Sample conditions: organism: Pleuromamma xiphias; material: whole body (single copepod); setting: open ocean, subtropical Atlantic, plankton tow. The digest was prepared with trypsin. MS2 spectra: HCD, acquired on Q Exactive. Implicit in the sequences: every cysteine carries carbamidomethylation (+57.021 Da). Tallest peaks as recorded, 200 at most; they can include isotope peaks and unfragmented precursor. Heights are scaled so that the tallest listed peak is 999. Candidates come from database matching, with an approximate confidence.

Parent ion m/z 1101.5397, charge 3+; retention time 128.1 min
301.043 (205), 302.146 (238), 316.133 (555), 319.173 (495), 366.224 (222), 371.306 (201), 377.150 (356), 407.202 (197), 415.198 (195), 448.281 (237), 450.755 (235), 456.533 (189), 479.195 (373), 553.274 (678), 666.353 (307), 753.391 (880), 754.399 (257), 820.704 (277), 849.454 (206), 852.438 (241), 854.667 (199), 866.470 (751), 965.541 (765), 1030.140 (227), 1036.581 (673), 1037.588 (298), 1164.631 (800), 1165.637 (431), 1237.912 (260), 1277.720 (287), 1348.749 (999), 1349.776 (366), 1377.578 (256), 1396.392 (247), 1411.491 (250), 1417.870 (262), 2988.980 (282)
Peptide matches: {"M(+15.99)TQIMFETFTMPAM(+15.99)YVAIQAVLSLYASGR": "toss-up, 55%", "M(+15.99)TQIMFETFTM(+15.99)PAMYVAIQAVLSLYASGR": "long shot, 10%", "MTQIM(+15.99)FETFTMPAM(+15.99)YVAIQAVLSLYASGR": "long shot, 10%", "M(+15.99)TQIM(+15.99)FETFTMPAMYVAIQAVLSLYASGR": "long shot, 10%"}
The fragments leave the site open.
Measured neutral mass: 3301.597 Da
Identified fragments (first sequence): y3-NH3 302.15; int. PAM(+15.99) 316.13; y3 319.17; b3 377.15; int. PAM(+15.99)Y 479.20; y5 553.27; y6 666.35; y7 753.39; y7 iso1 754.40; y8-NH3 849.45; y8 866.47; y9 965.54; y10 1036.58; y10 iso1 1037.59; y11 1164.63; y11 iso1 1165.64; y12 1277.72; y13 1348.75; b11 1377.58